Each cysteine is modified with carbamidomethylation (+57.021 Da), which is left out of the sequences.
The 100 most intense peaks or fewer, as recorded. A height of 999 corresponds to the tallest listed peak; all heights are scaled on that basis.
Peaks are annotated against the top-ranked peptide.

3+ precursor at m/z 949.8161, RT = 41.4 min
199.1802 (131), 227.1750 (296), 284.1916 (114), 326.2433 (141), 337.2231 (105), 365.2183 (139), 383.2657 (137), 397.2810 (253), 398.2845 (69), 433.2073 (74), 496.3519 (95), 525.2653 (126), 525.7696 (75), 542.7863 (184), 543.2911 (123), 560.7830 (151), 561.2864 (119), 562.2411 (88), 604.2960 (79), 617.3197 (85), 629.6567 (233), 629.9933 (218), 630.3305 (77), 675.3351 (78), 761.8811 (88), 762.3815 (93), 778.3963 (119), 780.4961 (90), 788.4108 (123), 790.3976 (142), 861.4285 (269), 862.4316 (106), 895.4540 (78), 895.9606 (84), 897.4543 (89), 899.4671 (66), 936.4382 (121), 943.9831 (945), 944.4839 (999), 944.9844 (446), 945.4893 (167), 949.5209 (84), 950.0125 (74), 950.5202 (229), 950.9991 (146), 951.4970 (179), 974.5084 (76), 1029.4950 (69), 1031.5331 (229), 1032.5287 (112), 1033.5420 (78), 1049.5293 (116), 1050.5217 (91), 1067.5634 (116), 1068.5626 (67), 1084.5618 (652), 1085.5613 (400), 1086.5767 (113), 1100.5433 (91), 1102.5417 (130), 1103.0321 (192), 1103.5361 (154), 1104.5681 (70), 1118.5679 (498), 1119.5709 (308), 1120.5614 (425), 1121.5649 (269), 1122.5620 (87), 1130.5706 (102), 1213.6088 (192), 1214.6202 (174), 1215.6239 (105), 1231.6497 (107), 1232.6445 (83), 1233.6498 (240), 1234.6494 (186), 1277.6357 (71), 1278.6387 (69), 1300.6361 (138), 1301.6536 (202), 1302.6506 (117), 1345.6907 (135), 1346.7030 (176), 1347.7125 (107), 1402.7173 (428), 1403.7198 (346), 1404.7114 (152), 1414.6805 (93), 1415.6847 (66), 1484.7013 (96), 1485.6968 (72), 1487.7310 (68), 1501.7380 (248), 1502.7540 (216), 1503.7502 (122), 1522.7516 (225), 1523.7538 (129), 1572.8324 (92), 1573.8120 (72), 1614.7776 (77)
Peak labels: y3 = 433.2073 | b9^2 = 525.2653 | b9^2 isotope = 525.7696 | y9^2 = 542.7863 | y9^2 isotope = 543.2911 | b10^2 = 560.7830 | b10^2 isotope = 561.2864 | y4 = 562.2411 | b11^2 = 617.3197 | y5 = 675.3351 | y6 = 788.4108 | b8 = 936.4382 | b9-H2O = 1031.5331 | b9-H2O isotope = 1032.5287 | b9 = 1049.5293 | y9 = 1084.5618 | y9 isotope = 1085.5613 | b10-H2O = 1102.5417 | b10-H2O isotope = 1103.5361 | b10 = 1120.5614 | b10 isotope = 1121.5649 | b10 2nd isotope = 1122.5620 | y10 = 1213.6088 | y10 isotope = 1214.6202 | y10 2nd isotope = 1215.6239 | b11 = 1233.6498 | b11 isotope = 1234.6494 | y11 = 1300.6361 | b12 = 1346.7030 | b12 isotope = 1347.7125 | y12 = 1414.6805 | y12 isotope = 1415.6847 | y13-NH3 = 1484.7013 | y13-NH3 isotope = 1485.6968 | y13 = 1501.7380 | y13 isotope = 1502.7540 | y13 2nd isotope = 1503.7502 | y14 = 1614.7776
What it could be:
1. ELHALEENLAIISNSEPAQLLEEER [0.95]
Explained intensity: 37%
Cleavages seen: 13 of 24
Protein: UPF0229 protein YeaH (yeaH, Q8XDT8)
Location: 187-211
Species: Escherichia coli
Neutral mass: 2846.426 Da
Residues the ladder does not order: E1-N8, P17-Q19, E23-R25
Apparently also in the isolation window: ILVAVGNISGIASVDDQVK, charge 2, m/z 949.53; its peaks: b2 = 227.1750 | b3 = 326.2433 | b4 = 397.2810 | b5 = 496.3519 | y5 = 604.2960 | b8 = 780.4961 | y7 = 790.3976 | y8 = 861.4285 | y9 = 974.5084 | y11 = 1118.5679 | y12 = 1231.6497 | y13 = 1345.6907 | y14 = 1402.7173

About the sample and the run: The sample under study is from Escherichia coli. The study examines how protein aggregation, especially of energy-related proteins, drives ATP depletion and dormancy in Escherichia coli, and how aggregates mature from liquid-like condensates to solid aggregates during the transition from persister to viable-but-nonculturable state. Insoluble protein aggregates were isolated from cultures and analysed by proteomics; only one run is deposited. Proteins were cut into peptides with trypsin. The instrument used was Q Exactive HF.